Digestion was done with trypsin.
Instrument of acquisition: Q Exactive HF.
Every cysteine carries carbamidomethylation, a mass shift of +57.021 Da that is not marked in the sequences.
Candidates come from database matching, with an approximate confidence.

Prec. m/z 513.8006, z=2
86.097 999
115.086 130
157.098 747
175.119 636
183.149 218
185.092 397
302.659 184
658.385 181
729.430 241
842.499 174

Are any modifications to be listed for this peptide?
No, there is none to report.

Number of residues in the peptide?
9 residues in total.

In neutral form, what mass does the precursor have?
Applying (m/z − 1.00728) × 2 yields 1025.587 Da.

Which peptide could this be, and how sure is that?
1. SPLAEQLLR (99%)

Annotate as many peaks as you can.
  175.119 y_1
  658.385 y_5
  729.430 y_6
  842.499 y_7
  185.092 b_2
  157.098 a_2
  86.097 imm(L/I)

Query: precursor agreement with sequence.
That is an error of -0.3 ppm, since the calculated m/z is 513.8007.

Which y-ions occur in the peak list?
y1, y5, y6 and y7.

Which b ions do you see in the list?
b2.